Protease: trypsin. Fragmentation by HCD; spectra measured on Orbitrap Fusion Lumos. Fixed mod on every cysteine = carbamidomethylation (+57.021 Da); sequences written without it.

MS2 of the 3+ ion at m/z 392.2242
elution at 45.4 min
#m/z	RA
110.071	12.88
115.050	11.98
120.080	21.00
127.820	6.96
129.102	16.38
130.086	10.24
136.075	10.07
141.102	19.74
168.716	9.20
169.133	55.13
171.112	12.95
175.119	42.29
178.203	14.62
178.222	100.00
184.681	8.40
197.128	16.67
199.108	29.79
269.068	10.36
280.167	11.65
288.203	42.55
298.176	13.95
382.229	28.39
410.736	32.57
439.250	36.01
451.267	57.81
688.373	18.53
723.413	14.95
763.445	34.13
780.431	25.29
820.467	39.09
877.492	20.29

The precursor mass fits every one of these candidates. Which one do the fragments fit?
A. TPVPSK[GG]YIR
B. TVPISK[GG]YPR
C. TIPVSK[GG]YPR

Choice A (TPVPSK[GG]YIR).

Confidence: almost certain
Peaks accounted for:
y1	175.12
y2	288.20
y3	451.27
y5	780.43
y6	877.49
y6++	439.25
b2	199.11
b3	298.18
b3-H2O	280.17
a2	171.11
imm. Y	136.08